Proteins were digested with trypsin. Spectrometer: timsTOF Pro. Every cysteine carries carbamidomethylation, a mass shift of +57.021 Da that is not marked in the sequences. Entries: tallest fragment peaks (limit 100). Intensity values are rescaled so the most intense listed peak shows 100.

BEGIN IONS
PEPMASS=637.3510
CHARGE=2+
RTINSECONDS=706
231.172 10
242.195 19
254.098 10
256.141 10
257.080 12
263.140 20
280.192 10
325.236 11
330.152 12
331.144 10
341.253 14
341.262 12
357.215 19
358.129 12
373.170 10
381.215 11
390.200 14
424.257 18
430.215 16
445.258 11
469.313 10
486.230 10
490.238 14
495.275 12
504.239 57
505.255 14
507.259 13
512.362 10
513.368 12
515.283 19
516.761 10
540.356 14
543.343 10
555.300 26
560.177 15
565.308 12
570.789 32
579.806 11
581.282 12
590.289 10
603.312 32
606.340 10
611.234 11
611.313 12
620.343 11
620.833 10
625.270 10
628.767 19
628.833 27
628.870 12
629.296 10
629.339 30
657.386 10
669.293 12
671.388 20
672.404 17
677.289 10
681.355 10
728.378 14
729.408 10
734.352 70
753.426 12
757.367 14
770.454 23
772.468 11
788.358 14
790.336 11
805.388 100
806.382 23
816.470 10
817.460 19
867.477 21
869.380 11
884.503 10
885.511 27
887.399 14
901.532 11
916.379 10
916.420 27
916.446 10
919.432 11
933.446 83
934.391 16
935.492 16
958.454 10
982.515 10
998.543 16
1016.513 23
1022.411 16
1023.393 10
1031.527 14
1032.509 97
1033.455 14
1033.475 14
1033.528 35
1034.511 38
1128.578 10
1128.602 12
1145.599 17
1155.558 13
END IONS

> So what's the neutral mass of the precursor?
First m/z − 1.00728, then × 2: 1272.687 Da.

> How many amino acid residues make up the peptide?
Residue count: 11.

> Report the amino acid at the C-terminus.
K (lysine).

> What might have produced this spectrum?
KIVQAMVNNEK
P(correct): 99%

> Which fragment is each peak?
| m/z | ion |
|---|---|
| 331.144 | int. QAM |
| 341.253 | b3 |
| 373.170 | y3-NH3 |
| 390.200 | y3 |
| 430.215 | int. VQAM |
| 469.313 | b4 |
| 486.230 | y4-H2O |
| 504.239 | y4 |
| 516.761 | y9²⁺ |
| 540.356 | b5 |
| 555.300 | b10-H2O²⁺ |
| 603.312 | y5 |
| 628.833 | precursor-NH3²⁺ |
| 629.339 | precursor-NH3²⁺ 13C |
| 671.388 | b6 |
| 734.352 | y6 |
| 753.426 | b7-NH3 |
| 770.454 | b7 |
| 788.358 | y7-NH3 |
| 805.388 | y7 |
| 867.477 | b8-NH3 |
| 884.503 | b8 |
| 916.420 | y8-NH3 |
| 933.446 | y8 |
| 998.543 | b9 |
| 1032.509 | y9 |
| 1128.578 | y10-NH3 |
| 1145.599 | y10 |

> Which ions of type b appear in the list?
b3, b4, b5, b6, b7, b8 and b9.

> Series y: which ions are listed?
y3, y4, y5, y6, y7, y8, y9 and y10.

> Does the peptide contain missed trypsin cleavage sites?
Total missed: 1 (after K1).